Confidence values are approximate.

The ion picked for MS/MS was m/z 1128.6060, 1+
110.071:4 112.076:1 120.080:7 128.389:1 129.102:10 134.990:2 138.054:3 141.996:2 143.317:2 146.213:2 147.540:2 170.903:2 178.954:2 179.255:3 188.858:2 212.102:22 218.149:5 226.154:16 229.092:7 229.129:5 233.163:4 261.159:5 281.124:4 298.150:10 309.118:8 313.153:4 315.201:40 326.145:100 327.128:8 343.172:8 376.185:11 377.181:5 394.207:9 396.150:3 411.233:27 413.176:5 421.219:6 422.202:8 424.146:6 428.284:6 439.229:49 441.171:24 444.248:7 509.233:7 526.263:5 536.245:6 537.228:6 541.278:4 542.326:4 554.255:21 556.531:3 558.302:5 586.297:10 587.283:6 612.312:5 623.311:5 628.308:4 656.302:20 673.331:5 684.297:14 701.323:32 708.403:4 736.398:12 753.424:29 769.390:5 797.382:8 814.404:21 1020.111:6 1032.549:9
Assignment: FLDPNNIPKA
Match confidence: very strong, 99%
PTMs: none
Theoretical neutral mass: 1127.5975 Da
Precursor mass error: +1.1 ppm
Explained intensity: 55%
Cleavages seen: 6 of 9
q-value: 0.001
Peak assignments:
120.080,F immonium
218.149,y2
233.163,a2
261.159,b2
315.201,y3
326.145,int. PNN
327.128,int. DPN
376.185,b3
428.284,y4
439.229,int. PNNI
441.171,int. DPNN
542.326,y5
587.283,b5
673.331,a6
684.297,b6-NH3
701.323,b6
736.398,y7-NH3
753.424,y7
797.382,b7-NH3
814.404,b7

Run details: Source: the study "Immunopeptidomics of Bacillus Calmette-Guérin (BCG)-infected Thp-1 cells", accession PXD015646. Sample conditions: organism: Homo sapiens infected with Mycobacterium bovis BCG; strain: THP-1; material: macrophage-like cells (PMA-differentiated); treatment: infection with BCG-GFP; extract: HLA class I-bound peptides (W6/32 immunoprecipitation); fraction: pooled odd HPLC fractions. No enzymatic digestion preceded the measurement of these peptides. MS instrument: Orbitrap Fusion Lumos.